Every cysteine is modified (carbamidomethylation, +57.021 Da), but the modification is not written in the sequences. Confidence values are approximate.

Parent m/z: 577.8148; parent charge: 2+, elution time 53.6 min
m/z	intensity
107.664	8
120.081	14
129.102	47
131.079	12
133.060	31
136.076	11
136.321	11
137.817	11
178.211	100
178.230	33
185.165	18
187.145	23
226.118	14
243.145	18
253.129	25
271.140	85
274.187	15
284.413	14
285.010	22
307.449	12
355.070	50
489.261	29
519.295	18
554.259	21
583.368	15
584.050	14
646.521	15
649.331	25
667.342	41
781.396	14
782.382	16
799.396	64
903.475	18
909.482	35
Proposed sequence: LK[GG]YFDKLN
Confidence in the match: 65%
Alternatives: LKYFDK[GG]LN 35%
Source protein: Peroxiredoxin-4 (PRDX4, Q13162)
Location: 264-271
Organism: Homo sapiens
Peak labels (top candidate): 799.396 y6, 909.482 b6, 133.060 y1, 489.261 y4, 649.331 b4-NH3, 554.259 internal-YFDK, 519.295 b3, 782.382 y6-NH3, 781.396 b5, 120.081 imm F, 136.076 imm Y

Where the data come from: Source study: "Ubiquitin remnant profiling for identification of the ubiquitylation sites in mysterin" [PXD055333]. The origin of the sample is Homo sapiens. Conditions of this sample: strain: HEK293T; material: cells; genotype: mysterin RZ finger mutant (H4509A) overexpression; extract: K-ε-GG ubiquitin remnant peptide enrichment. Protein digestion was performed with trypsin. Instrument used: Orbitrap Fusion Lumos. Fragmentation used: HCD.